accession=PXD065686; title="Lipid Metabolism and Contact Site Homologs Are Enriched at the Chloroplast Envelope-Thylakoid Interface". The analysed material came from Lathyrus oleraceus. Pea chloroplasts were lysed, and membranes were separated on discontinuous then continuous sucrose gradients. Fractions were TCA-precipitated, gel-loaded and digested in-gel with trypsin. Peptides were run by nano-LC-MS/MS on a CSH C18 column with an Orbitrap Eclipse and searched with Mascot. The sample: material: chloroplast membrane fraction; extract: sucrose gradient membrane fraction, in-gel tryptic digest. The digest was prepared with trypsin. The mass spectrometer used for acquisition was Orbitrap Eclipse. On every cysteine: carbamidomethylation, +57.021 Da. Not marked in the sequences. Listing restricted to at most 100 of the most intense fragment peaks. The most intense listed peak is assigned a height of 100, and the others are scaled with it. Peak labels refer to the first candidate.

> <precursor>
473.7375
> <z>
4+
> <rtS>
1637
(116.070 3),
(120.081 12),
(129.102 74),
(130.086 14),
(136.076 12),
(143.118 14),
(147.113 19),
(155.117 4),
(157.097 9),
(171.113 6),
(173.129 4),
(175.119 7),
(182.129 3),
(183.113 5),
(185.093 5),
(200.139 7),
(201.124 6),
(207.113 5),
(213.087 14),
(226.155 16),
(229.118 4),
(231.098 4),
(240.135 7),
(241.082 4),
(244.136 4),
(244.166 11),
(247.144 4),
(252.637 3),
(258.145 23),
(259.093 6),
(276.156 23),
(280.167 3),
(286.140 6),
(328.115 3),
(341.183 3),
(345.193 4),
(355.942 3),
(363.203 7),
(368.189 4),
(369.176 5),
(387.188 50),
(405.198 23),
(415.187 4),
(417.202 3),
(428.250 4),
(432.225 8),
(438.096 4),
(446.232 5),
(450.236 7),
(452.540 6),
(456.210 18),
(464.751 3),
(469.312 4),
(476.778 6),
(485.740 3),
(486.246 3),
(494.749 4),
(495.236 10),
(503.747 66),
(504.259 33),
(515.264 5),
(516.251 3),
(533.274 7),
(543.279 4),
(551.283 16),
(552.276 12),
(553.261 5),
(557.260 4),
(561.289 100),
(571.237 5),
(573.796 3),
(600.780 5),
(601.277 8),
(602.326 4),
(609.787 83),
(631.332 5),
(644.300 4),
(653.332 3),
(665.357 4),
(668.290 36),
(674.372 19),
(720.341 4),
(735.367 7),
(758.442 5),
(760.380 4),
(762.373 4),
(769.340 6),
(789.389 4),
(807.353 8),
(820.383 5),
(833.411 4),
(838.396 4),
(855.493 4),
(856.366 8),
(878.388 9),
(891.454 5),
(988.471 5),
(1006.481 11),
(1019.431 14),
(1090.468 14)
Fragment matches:
129.10 y1-H2O
130.09 y1-NH3
136.08 Y immonium
143.12 int(LG-CO)
147.11 y1
157.10 int(GV)
171.11 int(LG)
182.13 b2-H2O
183.11 b2-NH3
185.09 int(DP-CO)
200.14 b2
201.12 int(DL-CO)
213.09 int(DP)
226.16 int(PK)
229.12 int(DL)
231.10 int(EE-CO)
241.08 int(EE-H2O)
252.64 y4 2+
258.15 y2-H2O
259.09 int(EE)
276.16 y2
286.14 int(STP)
328.12 int(DDP)
341.18 int(PKD)
345.19 b3-H2O
363.20 b3
387.19 y3-H2O
405.20 y3
432.23 b4-H2O
446.23 b8 2+
450.24 b4
456.21 int(PKDD)
495.24 b9-NH3 2+
503.75 b9 2+
533.27 b5-H2O
543.28 y5-H2O
551.28 b5
552.28 b10 2+
553.26 int(PKDDP)
561.29 y5
600.78 b11-H2O 2+
601.28 b11-NH3 2+
609.79 b11 2+
668.29 int(PKDDPD)
674.37 y6
735.37 b14-H2O 2+
838.40 y15-NH3 2+
891.45 b8
988.47 b9-H2O
1006.48 b9
Peptide call: KAYSTPKDDPDLGVEEK
Estimated probability: 99%
Calculated monoisotopic mass: 1890.9211 Da
Precursor mass error: -0.1 ppm
Share of listed intensity explained: 74%
Bonds covered: 13 of 16
Protein: Ascorbate transporter (KIW84_045294, A0A9D4XMV0)
Residues: 356-372
Measured neutral mass: 1890.921 Da